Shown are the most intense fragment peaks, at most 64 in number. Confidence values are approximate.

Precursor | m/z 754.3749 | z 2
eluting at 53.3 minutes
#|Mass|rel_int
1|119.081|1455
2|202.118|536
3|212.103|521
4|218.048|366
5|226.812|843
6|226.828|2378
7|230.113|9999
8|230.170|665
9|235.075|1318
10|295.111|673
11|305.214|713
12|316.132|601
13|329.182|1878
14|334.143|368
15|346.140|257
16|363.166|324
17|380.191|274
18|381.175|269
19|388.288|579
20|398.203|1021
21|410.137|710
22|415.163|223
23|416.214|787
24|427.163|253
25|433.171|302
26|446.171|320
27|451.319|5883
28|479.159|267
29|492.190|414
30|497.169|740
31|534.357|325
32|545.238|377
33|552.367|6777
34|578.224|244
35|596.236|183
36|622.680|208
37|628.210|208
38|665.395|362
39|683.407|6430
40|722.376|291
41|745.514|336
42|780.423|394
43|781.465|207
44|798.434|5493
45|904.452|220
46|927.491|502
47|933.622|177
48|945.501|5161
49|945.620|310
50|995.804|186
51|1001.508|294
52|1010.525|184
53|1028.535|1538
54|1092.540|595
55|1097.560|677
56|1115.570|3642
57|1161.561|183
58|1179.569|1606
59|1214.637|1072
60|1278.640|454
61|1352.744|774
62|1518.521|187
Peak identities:
y1: 451.32
y2: 552.37
y3: 683.41
y4: 798.43
y5: 945.50
y6: 1092.54
y7: 1179.57
y8: 1278.64
b2: 230.11
b3: 329.18
b4: 416.21
y2-H2O: 534.36
y3-H2O: 665.40
y4-H2O: 780.42
y5-H2O: 927.49
y6-CH4SO: 1028.54
y7-CH4SO: 1115.57
y7-H2O: 1161.56
y8-CH4SO: 1214.64
b2-H2O: 212.10
b4-H2O: 398.20
b5-H2O: 545.24
a2: 202.12
precursor-CH4SO^2+: 722.38
int. SM(+15.99): 235.08
int. M(+15.99)F: 295.11
int. VSM(+15.99)-H2O: 316.13
int. VSM(+15.99): 334.14
int. M(+15.99)FD: 410.14
int. SM(+15.99)FD: 497.17
whole tag: 305.21
Proposed peptide: TQVSM(+15.99)FDMTK(+304.21) - 99%
Formula: C58[13C]7H107N13[15N]2O21S2; Theoretical neutral mass: 1506.7383 Da; Error: -2.0 ppm; Protein match: DM2 domain-containing protein (Bd1337, Q6MNC2); Organism: Bdellovibrio bacteriovorus; Order taken from the database: T1-Q2

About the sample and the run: Cleavage enzyme: trypsin. Acquired on Orbitrap Fusion Lumos.